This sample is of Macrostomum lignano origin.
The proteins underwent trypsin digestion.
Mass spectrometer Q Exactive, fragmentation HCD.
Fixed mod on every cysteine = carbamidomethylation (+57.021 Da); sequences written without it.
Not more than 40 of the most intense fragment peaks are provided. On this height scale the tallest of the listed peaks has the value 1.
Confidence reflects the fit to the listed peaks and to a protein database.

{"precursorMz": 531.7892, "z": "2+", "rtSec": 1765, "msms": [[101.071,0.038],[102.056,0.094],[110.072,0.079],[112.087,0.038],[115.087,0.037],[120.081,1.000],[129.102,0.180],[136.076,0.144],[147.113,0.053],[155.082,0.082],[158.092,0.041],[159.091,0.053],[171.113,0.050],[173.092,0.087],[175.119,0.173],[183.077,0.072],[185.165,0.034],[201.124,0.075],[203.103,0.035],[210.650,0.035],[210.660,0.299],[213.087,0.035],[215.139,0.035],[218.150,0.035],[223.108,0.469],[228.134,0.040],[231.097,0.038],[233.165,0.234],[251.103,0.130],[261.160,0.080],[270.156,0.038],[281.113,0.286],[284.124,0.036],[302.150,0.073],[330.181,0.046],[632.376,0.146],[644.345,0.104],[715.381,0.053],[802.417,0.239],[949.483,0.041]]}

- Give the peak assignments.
  175.119 [y1]; 644.345 [y6]; 715.381 [y7]; 802.417 [y8]; 949.483 [y9]; 261.160 [b2]; 158.092 [y1-17]; 330.181 [b3-18]; 233.165 [a2]; 171.113 [int. IG]; 101.071 [imm. Q]; 112.087 [imm. R-17]; 120.081 [imm. F]

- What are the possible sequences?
  LFSAIGNQGR
ID confidence: 0.99

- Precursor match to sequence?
  Calc. m/z 531.7882, error +1.9 ppm.